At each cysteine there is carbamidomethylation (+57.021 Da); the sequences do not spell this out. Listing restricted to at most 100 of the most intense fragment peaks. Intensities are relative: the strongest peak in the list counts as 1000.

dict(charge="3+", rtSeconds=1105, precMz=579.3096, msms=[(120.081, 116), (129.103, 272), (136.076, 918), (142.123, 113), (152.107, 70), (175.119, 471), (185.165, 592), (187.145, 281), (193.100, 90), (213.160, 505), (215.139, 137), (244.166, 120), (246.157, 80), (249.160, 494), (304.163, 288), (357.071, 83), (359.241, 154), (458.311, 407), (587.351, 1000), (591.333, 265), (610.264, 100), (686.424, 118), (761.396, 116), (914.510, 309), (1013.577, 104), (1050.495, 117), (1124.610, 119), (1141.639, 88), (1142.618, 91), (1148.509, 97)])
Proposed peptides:
1. LTDAGHQVNNVEVIAR	99%
Modifications: none; Monoisotopic mass: 1734.9013 Da; Precursor mass error: +3.3 ppm; Cleavages seen: 10 of 15; Precursor neutral mass: 1734.907 Da; Order not fixed by the main ion series: L1-T2, D3-H6
Annotated peaks:
175.119	y(1)
185.165	int. VI-CO
187.145	a(2)
213.160	int. VI
215.139	b(2)
246.157	y(2)
359.241	y(3)
458.311	y(4)
587.351	y(5)
686.424	y(6)
761.396	y(14)^2+
914.510	y(8)
1013.577	y(9)
1050.495	b(10)
1124.610	y(10)-NH3
1141.639	y(10)

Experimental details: Proteolytic enzyme: trypsin. MS/MS on Q Exactive, fragmentation by HCD.